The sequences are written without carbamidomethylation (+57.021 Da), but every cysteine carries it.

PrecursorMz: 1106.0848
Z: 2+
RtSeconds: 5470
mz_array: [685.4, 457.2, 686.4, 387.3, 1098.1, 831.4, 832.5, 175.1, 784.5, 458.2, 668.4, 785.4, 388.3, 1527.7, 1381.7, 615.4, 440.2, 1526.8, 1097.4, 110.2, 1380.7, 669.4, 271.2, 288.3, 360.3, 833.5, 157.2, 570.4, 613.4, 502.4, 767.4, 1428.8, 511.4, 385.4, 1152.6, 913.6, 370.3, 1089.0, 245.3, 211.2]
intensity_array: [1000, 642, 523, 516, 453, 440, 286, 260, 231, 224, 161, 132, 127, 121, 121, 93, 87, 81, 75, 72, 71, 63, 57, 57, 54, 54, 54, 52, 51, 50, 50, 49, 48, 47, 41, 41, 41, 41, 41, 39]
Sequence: GGNLM(+15.99)VLPLDQMLKGGNAPAAK
Certainty: 35%
Next best: QNGMFSFSGLTKEQVLRLR [20%]; GGNLMVLPLDQM(+15.99)LKGGNAPAAK [10%]
Fragment ions for the first candidate:
b3-H2O: 211.2
y3-H2O: 271.2
y5-NH3: 440.2
y5: 457.2
y5+i: 458.2
b6-H2O: 570.4
y8-NH3: 668.4
y8-NH3+i: 669.4
y8: 685.4
y8+i: 686.4
b18^2: 913.6
b13-H2O: 1380.7
b13-NH3: 1381.7
b14: 1526.8

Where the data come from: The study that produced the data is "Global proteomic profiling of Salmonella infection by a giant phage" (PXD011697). Digestion: trypsin. For these measurements the instrument was Orbitrap Fusion Lumos. Fragment masses are of low resolution, good to about 0.5 m/z.